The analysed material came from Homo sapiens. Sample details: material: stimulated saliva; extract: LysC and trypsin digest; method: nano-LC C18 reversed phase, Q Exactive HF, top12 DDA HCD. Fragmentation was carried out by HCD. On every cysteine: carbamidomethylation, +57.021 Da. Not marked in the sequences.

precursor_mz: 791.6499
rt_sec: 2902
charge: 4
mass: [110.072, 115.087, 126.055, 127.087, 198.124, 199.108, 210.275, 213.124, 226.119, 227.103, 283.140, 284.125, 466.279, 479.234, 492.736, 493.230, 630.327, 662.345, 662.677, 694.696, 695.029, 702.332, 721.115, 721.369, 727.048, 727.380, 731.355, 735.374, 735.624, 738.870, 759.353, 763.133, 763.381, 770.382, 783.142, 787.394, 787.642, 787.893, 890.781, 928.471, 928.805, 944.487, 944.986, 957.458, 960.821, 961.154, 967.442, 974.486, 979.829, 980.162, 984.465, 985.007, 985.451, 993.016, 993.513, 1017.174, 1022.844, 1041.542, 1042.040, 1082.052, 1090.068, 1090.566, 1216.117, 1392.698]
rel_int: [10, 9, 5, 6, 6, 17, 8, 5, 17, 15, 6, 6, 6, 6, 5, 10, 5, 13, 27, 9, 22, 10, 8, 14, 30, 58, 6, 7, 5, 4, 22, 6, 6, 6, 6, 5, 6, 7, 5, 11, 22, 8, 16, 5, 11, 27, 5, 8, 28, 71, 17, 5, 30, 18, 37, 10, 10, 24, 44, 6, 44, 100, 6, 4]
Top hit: PQGPPQQGGHPPPPQGRPQGPPQ(deam)QGGHPRPP
Conf.: low
Other candidates: PQGPPQQGGHPPPPQGRPQGPPQQ(deam)GGHPRPP (very low)
Same sequence; the site is what is uncertain.
Protein: Salivary acidic proline-rich phosphoprotein 1/2 (PRH1, P02810)
Residues: 91-121
Neutral mass: 3162.570 Da
Fragment assignments (best match):
1090.566	y21++
980.162	y29+++
727.380	y21+++
1042.040	y20++
993.513	y19++
662.677	y19+++
961.154	y28+++
695.029	y20+++
928.805	y27+++
199.108	internal PQ(deam)-CO
226.119	b2+
984.465	b10+
944.986	y18++
227.103	internal PQ(deam)
721.369	y28++++ 13C
110.072	imm. H
1022.844	y30+++
721.115	y28++++
974.486	y9+
735.374	y29++++
787.893	p-NH3++++ 13C2
787.642	p-NH3++++ 13C
770.382	b16-H2O++
198.124	a2+
1082.052	y21-NH3++
283.140	b3+
1216.117	y24++
466.279	y4+
479.234	y9-NH3++
985.007	y19-NH3++
630.327	y18+++
492.736	b10++
213.124	y2+
957.458	y9-NH3+
787.394	p-NH3++++
735.624	y29++++ 13C
967.442	b10-NH3+
1392.698	y27++